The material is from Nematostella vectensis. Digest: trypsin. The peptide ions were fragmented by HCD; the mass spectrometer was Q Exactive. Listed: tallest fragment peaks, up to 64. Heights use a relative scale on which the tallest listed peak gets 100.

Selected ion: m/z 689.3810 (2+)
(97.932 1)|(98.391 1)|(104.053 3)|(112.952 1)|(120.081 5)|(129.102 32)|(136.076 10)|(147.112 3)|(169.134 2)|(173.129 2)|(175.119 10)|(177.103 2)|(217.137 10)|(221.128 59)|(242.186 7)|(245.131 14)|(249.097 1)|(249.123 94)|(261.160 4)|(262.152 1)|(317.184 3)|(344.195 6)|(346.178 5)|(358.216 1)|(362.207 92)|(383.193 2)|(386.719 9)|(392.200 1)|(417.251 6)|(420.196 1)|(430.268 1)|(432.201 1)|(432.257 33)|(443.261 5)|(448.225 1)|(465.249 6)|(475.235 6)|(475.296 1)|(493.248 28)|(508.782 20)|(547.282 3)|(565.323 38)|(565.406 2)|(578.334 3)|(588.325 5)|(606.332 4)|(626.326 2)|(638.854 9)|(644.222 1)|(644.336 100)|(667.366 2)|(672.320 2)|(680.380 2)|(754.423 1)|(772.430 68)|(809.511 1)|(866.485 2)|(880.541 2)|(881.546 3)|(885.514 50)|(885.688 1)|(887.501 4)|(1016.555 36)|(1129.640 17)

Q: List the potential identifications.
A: TFLMIKPDAVSR - very strong, 99%

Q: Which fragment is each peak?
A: 104.053 = immonium M; 120.081 = immonium F; 175.119 = y1; 217.137 = int(LM-CO); 221.128 = a2; 242.186 = int(IK); 245.131 = int(LM); 249.123 = b2; 261.160 = int(FL); 262.152 = y2; 344.195 = b3-H2O; 358.216 = int(LMI); 362.207 = b3; 383.193 = int(PDAV); 386.719 = y7^2; 392.200 = int(FLM); 432.257 = y4; 443.261 = y8^2; 475.235 = b4-H2O; 493.248 = b4; 508.782 = y9^2; 547.282 = y5; 565.323 = y10^2; 578.334 = a5; 588.325 = b5-H2O; 606.332 = b5; 626.326 = y6-H2O; 638.854 = y11^2; 644.336 = y6; 680.380 = precursor-H2O^2; 754.423 = y7-H2O; 772.430 = y7; 885.514 = y8; 1016.555 = y9; 1129.640 = y10